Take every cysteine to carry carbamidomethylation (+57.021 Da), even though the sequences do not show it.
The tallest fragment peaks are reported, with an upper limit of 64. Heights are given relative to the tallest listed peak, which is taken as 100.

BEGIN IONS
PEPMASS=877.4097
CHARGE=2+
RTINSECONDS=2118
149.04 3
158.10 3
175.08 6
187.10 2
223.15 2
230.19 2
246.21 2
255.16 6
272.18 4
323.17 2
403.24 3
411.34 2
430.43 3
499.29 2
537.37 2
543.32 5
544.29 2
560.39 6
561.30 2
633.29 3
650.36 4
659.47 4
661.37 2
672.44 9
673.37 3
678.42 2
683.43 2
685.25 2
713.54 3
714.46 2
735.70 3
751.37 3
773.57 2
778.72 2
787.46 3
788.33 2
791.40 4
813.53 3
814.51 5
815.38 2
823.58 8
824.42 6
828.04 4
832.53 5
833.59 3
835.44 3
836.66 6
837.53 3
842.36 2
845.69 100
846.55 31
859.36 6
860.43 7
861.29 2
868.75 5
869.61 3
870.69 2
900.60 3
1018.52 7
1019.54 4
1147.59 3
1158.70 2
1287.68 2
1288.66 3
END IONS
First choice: YM[+15.9949]REEELDEIGTPR
Confidence in the match: probable, 90%
Theoretical neutral mass: 1752.7989 Da; Precursor mass error: +3.4 ppm; Backbone bonds with an ion: 9 of 13; Residues whose order the peaks leave open: Y1-R3, G11-T12
Peaks accounted for: y1+ = 175.08, y2+ = 272.18, y4+ = 430.43, y5+ = 543.32, y6+ = 672.44, y7+ = 787.46, y8+ = 900.60, y10+ = 1158.70, y11+ = 1287.68, y1-NH3+ = 158.10, y2-NH3+ = 255.16, y5+ 13C = 544.29, y6+ 13C = 673.37, y7+ 13C = 788.33

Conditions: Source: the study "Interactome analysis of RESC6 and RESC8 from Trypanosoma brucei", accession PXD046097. The analysed material came from Trypanosoma brucei. Sample details: strain: procyclic form 29-13; material: mitochondrial extract; extract: streptavidin pulldown of biotinylated proteins; genotype: parental (no TurboID). The peptides result from digestion with trypsin. Peptides were fragmented with HCD and the spectra were recorded on Orbitrap Fusion Lumos. Fragment m/z values are accurate only to about 0.5.